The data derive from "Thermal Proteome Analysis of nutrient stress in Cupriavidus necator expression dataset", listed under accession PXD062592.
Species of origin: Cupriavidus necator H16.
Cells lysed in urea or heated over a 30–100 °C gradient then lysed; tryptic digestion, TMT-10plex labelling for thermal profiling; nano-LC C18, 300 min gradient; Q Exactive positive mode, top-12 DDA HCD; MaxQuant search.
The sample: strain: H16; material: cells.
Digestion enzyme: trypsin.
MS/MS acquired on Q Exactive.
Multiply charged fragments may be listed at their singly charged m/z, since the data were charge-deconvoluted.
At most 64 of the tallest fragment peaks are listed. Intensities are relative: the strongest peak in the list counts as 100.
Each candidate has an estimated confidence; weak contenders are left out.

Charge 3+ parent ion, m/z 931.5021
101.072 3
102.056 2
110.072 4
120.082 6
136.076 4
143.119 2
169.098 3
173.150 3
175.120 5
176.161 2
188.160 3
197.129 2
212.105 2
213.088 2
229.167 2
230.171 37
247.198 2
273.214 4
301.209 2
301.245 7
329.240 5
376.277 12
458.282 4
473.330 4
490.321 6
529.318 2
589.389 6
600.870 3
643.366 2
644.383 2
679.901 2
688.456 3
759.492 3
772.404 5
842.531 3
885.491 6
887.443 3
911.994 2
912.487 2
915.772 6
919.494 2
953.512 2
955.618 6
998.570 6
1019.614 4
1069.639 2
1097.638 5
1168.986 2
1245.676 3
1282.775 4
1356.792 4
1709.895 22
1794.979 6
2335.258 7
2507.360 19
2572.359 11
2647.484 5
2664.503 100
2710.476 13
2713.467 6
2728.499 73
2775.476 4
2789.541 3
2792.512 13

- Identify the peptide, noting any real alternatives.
  (+229.16)-VEGQELLVM(+15.99)REEDIM(+15.99)AVVNK(+229.16), near certain

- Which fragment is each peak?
  tag ion = 230.171 | b13-CH4SO+ = 1709.895 | precursor+ = 2792.512 | y1+ = 376.277 | a1+ = 301.245 | b7+ = 998.570 | y3+ = 589.389 | y2+ = 490.321 | y7-CH4SO+ = 955.618 | b6+ = 885.491 | b8+ = 1097.638 | b1+ = 329.240 | b5+ = 772.404 | b2+ = 458.282 | y7+ = 1019.614 | y4+ = 688.456 | b13++ = 887.443 | y5+ = 759.492 | imm. Q = 101.072 | y6-CH4SO+ = 842.531 | y9-H2O+ = 1245.676 | imm. E = 102.056 | b4+ = 643.366

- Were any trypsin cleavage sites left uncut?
  missed=1; after R10.

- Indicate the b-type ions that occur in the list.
  b1, b2, b4, b5, b6, b7, b8 and b13.

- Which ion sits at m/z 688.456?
  The identity of the m/z 688.456 peak is y4+: the last 4 residues (VVNK), charge 1+.